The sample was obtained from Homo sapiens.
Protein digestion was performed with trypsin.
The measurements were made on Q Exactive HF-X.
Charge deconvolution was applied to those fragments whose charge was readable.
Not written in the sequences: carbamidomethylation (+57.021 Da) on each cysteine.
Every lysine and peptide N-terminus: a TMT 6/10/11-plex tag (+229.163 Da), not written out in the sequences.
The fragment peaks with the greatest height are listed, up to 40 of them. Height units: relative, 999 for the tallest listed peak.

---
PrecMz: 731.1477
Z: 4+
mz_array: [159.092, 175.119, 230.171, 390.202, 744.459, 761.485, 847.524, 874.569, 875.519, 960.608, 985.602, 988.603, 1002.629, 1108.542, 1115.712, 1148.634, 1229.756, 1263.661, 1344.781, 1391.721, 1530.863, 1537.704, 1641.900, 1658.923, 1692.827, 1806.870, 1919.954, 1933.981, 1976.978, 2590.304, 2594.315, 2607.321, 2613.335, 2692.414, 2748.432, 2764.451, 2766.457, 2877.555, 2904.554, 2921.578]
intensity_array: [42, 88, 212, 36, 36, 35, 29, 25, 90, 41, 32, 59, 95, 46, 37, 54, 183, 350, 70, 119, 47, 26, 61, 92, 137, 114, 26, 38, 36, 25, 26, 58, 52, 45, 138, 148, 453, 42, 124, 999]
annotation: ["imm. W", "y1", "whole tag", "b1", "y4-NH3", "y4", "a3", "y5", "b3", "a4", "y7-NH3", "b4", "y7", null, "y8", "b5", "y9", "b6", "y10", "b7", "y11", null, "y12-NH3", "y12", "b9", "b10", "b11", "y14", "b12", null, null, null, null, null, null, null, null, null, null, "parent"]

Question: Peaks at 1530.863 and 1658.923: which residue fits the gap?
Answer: Observed 128.060, residue mass 128.059, matched to glutamine (Q).

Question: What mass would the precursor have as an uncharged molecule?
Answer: The expression (m/z − 1.00728) × 4 evaluates to 2920.562 Da.

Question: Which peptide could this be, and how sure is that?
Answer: CQKICDQWDNLGALTQKR
Confidence: high, 99%
Alternatives: none

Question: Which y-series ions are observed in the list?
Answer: y1, y4, y5, y7, y8, y9, y10, y11, y12 and y14.

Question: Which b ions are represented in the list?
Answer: b1, b3, b4, b5, b6, b7, b9, b10, b11 and b12.

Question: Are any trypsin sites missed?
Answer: It contains 2, located after K3 and K17.